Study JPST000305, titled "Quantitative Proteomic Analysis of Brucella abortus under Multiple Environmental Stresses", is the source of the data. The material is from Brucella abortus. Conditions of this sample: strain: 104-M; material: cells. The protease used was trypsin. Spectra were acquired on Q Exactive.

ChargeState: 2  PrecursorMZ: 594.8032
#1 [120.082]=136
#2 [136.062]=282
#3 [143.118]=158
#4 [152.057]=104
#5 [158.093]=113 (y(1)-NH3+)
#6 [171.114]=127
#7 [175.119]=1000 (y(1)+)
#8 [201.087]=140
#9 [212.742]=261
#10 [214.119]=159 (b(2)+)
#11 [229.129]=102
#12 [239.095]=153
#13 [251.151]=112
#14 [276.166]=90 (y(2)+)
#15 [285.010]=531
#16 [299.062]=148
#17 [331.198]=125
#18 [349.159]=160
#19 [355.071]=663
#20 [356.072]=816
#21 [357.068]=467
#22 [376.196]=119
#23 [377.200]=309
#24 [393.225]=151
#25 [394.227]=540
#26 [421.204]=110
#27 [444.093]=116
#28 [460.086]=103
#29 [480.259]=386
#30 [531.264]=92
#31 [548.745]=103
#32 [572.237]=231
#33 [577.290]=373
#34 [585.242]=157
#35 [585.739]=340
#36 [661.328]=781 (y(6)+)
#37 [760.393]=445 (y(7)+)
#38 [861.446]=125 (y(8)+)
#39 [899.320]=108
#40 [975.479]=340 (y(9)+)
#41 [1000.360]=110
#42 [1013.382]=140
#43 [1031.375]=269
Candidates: {"VNNTVNAAETR": "99%"}
PTMs: none
Chemical formula: C47H81N17O19
Calculated monoisotopic mass: 1187.5895 Da
Error: +2.0 ppm
Explained intensity: 27%
Cleavages seen: 6 of 10
Source protein: Peptidase, M23/M37 family (BruAb1_0900, Q57DL9)
Position in protein: 114-124
Order not shown by the fragments: V1-N2, N6-E9